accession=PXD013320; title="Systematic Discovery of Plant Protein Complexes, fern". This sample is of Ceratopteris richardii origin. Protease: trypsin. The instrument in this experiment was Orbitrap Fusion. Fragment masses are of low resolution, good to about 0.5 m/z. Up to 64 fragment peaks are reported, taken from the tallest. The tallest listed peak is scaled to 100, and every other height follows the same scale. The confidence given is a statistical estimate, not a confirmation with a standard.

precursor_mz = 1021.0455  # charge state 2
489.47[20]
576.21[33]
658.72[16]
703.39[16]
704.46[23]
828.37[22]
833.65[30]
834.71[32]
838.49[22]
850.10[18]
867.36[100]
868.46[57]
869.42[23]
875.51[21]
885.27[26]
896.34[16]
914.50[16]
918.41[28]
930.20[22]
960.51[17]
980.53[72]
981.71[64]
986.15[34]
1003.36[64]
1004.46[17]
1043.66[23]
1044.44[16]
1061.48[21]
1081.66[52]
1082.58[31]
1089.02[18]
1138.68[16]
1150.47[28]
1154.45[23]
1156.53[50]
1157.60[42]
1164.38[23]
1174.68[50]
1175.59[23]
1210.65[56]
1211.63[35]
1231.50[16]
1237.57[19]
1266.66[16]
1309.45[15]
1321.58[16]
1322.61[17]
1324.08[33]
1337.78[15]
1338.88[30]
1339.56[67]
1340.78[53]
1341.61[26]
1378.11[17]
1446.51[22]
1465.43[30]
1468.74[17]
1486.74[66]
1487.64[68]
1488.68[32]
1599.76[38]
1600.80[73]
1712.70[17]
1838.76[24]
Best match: ISGAILFEETLYQSTLAGK (confidence 99%)
Mods: none
Monoisotopic mass: 2040.0779 Da
Intensity explained: 49%
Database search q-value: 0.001
Order not shown by the fragments: I1-A4, T15-K19
Explained peaks:
y5	489.47
y6	576.21
y7	704.46
y8	867.36
y9	980.53
y10	1081.66
y11	1210.65
y12	1339.56
y13	1486.74
y14	1599.76
y15	1712.70
b9	960.51
b10	1061.48
b11	1174.68
b12	1337.78
y12-H2O	1321.58
y12-NH3	1322.61
y13-H2O	1468.74
b11-H2O	1156.53
y8 iso1	868.46
y10 iso1	1082.58
b11-H2O iso1	1157.60
b11 iso1	1175.59
y11 iso1	1211.63
y13 iso1	1487.64